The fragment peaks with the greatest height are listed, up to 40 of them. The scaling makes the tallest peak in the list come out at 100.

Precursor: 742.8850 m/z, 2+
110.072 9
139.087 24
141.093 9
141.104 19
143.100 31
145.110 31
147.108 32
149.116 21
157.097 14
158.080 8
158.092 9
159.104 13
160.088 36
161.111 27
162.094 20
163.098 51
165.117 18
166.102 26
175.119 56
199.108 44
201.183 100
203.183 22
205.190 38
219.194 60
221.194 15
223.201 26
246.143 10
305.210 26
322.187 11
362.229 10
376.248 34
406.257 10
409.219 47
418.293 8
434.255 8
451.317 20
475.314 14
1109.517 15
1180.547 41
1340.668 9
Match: [+304.2054]-ASQEQIDSFR
Certainty: 0.90
Chemical formula: C56[13C]7H101N18[15N]O22 | Monoisotopic mass: 1483.7574 Da | Share of listed intensity explained: 19% | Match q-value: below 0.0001 | Precursor neutral mass: 1483.755 Da | Order taken from the database: S2-D7
Ion assignments: 158.092 y_1-NH3; 175.119 y_1; 305.210 whole tag; 322.187 y_2; 376.248 b_1; 409.219 y_3; 1109.517 y_9

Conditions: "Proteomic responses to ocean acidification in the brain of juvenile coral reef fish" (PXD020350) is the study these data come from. The sample is from Acanthochromis polyacanthus. Conditions of this sample: material: whole brain; time: juvenile, 5 weeks old; extract: protein, tryptic peptides, SCX fractionated; mixed channels: control and elevated CO2 (short-term, long-term, inter-generational) for sensitive and tolerant parental phenotypes. The digestion used trypsin. Instrument for these spectra: Q Exactive HF.